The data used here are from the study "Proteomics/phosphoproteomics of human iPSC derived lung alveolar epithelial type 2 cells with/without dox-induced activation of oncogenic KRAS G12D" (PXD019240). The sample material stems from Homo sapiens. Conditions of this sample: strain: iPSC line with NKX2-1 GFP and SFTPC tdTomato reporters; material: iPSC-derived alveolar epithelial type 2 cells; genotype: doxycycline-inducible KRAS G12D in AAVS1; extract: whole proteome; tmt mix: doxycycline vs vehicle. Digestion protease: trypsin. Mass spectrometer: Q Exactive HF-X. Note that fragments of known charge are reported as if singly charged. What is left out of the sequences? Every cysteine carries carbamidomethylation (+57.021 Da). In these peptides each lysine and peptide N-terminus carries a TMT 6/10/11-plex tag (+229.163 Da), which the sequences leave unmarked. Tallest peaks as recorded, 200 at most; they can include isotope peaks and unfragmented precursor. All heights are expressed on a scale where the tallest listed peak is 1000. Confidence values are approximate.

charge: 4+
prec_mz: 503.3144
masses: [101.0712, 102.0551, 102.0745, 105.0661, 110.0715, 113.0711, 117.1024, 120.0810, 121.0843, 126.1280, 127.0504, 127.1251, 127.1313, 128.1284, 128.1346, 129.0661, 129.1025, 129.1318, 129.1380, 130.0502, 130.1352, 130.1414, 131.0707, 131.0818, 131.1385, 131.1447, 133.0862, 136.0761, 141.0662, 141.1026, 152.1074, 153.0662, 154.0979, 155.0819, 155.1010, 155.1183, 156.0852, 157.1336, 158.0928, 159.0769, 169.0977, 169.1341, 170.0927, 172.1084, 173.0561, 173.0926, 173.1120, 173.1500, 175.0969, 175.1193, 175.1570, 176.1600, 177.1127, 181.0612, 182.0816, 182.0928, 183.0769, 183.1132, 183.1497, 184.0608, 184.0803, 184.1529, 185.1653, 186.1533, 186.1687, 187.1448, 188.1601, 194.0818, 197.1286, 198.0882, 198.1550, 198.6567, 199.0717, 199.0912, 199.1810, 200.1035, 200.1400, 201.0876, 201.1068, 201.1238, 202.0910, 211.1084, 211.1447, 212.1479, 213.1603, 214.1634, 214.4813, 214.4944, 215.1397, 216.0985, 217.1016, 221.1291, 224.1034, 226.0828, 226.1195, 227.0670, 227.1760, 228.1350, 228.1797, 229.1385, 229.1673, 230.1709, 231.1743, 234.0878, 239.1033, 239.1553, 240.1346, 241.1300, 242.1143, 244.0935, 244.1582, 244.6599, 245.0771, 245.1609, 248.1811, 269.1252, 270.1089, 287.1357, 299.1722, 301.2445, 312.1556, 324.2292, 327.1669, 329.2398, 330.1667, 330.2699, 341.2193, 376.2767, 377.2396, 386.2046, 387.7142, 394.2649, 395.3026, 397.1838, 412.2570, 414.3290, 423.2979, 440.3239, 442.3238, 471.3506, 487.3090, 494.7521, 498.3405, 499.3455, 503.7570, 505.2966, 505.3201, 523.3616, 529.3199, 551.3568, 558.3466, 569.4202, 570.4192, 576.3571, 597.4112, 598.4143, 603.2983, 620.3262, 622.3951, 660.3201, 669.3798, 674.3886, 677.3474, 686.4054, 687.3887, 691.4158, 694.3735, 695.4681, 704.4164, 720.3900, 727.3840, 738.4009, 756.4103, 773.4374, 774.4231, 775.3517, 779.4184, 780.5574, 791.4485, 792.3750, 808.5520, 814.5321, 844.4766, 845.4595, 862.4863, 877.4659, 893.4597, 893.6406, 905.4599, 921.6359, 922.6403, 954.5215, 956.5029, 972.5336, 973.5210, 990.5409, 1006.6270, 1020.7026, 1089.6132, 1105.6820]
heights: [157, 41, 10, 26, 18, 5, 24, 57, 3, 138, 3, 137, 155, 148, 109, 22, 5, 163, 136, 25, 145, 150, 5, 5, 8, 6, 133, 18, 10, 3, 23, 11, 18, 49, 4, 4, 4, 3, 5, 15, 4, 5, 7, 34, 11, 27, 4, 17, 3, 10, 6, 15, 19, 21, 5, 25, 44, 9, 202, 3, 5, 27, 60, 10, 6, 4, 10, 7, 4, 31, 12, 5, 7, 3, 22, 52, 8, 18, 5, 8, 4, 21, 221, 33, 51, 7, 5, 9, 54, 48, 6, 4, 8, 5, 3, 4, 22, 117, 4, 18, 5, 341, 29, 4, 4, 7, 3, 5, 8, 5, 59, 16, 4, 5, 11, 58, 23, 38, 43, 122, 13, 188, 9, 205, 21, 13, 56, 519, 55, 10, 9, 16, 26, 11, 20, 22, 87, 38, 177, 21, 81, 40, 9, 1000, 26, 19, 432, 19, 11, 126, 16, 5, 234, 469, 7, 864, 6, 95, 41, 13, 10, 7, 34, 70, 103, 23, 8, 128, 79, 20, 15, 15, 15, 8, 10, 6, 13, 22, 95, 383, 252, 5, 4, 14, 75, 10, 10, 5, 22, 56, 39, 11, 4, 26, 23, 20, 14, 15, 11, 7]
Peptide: VLGVPIIVQASQAEK
Confidence: near certain, 99%
Also possible: none
Modifications: only the fixed ones
Elemental formula: C86[13C]8H162N20[15N]2O25
Theoretical neutral mass: 2009.2291 Da
Precursor mass error: -0.3 ppm
Cleavages seen: 14 of 14
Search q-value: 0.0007
Protein: RNA-binding protein 39 (RBM39, Q14498)
Location: 218-232
Peak annotations: [(376.2767, "y1"), (505.3201, "y2"), (576.3571, "y3"), (704.4164, "y4"), (791.4485, "y5"), (862.4863, "y6"), (990.5409, "y7"), (1089.6132, "y8"), (329.2398, "b1"), (442.3238, "b2"), (499.3455, "b3"), (598.4143, "b4"), (695.4681, "b5"), (808.5520, "b6"), (921.6359, "b7"), (1020.7026, "b8"), (487.3090, "y2-H2O"), (244.1582, "y2-H2O++"), (558.3466, "y3-H2O"), (686.4054, "y4-H2O"), (687.3887, "y4-NH3"), (773.4374, "y5-H2O"), (774.4231, "y5-NH3"), (387.7142, "y5-NH3++"), (844.4766, "y6-H2O"), (845.4595, "y6-NH3"), (972.5336, "y7-H2O"), (973.5210, "y7-NH3"), (301.2445, "a1"), (414.3290, "a2"), (471.3506, "a3"), (570.4192, "a4"), (780.5574, "a6"), (893.6406, "a7"), (131.0818, "int(AS-CO)"), (141.0662, "int(AS-H2O)"), (159.0769, "int(AS)"), (169.1341, "int(VP-CO)"), (172.1084, "int(QA-CO)"), (173.0926, "int(AE-CO)"), (183.0769, "int(AE-H2O)"), (183.1497, "int(PI-CO)"), (185.1653, "int(IV-CO)"), (197.1286, "int(VP)"), (198.0882, "int(SQ-H2O)"), (199.1810, "int(II-CO)"), (200.1035, "int(QA)"), (200.1400, "int(VQ-CO)"), (201.0876, "int(AE)"), (211.1447, "int(PI)"), (213.1603, "int(IV)"), (216.0985, "int(SQ)"), (227.1760, "int(II)"), (228.1350, "int(VQ)"), (269.1252, "int(QAS-H2O)"), (287.1357, "int(QAS)"), (299.1722, "int(VQA)"), (324.2292, "int(PII)"), (341.2193, "int(IVQ)"), (386.2046, "int(VQAS)"), (412.2570, "int(IVQA)"), (423.2979, "int(VPII)"), (551.3568, "int(PIIVQ)"), (622.3951, "int(PIIVQA)"), (101.0712, "immonium Q"), (102.0551, "immonium E"), (230.1709, "whole tag"), (126.1280, "tag reporter"), (127.1251, "tag reporter"), (127.1313, "tag reporter"), (128.1284, "tag reporter"), (128.1346, "tag reporter"), (129.1318, "tag reporter"), (129.1380, "tag reporter"), (130.1352, "tag reporter"), (130.1414, "tag reporter"), (131.1385, "tag reporter"), (131.1447, "tag reporter"), (102.0745, "immonium Q isotope"), (173.1120, "int(QA-CO) isotope"), (184.1529, "int(PI-CO) isotope"), (186.1687, "int(IV-CO) isotope"), (201.1068, "int(QA) isotope"), (202.0910, "int(AE) isotope"), (212.1479, "int(PI) isotope"), (214.1634, "int(IV) isotope"), (217.1016, "int(SQ) isotope"), (228.1797, "int(II) isotope"), (229.1385, "int(VQ) isotope"), (231.1743, "whole tag isotope"), (244.6599, "y2-H2O++ isotope"), (245.1609, "y2-H2O++ 2nd isotope"), (922.6403, "b7 isotope")]